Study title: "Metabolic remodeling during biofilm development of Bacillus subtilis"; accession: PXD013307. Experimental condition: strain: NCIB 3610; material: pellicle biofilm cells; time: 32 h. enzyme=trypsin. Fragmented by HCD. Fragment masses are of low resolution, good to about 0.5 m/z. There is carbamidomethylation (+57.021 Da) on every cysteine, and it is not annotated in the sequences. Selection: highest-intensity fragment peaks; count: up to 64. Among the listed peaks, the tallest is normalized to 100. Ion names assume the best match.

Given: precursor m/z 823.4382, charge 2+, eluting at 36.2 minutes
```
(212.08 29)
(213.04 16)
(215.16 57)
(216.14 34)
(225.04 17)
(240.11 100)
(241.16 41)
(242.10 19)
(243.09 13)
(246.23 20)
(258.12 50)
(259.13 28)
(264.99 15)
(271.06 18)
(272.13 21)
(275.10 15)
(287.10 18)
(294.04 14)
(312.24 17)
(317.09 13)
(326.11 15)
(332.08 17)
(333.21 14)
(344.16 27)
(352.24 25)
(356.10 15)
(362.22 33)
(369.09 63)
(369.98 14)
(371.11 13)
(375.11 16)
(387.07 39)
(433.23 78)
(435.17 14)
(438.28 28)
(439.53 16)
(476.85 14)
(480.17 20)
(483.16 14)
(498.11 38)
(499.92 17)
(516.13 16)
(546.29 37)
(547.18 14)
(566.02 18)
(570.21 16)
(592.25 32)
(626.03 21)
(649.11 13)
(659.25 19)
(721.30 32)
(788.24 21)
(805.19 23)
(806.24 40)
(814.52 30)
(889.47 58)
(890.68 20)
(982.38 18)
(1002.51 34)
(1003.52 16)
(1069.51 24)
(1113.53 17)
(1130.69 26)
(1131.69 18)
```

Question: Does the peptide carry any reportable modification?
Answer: Modifications to report: none.

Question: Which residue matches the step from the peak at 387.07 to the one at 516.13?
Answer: They sit 129.06 apart, and that matches glutamate (E) (residue mass 129.04).

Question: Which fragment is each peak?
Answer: 275.10 is y2 +KK, 362.22 is y3 +S, 433.23 is y4 +A, 546.29 is y5 +I, 659.25 is y6 +L, 889.47 is y8 +TE, 1002.51 is y9 +L, 1130.69 is y10 +Q, 566.02 is y10^2+, 258.12 is b2 +EQ, 387.07 is b3 +E, 516.13 is b4 +E, 344.16 is y3-H2O, 240.11 is b2-H2O, 369.09 is b3-H2O, 498.11 is b4-H2O, 814.52 is precursor-H2O^2+, 547.18 is y5 13C, 1003.52 is y9 13C, 1131.69 is y10 13C

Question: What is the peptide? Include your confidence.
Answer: EQEEQLTELIASKK (99%)

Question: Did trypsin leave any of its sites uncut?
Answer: Missed sites: 1, after K13.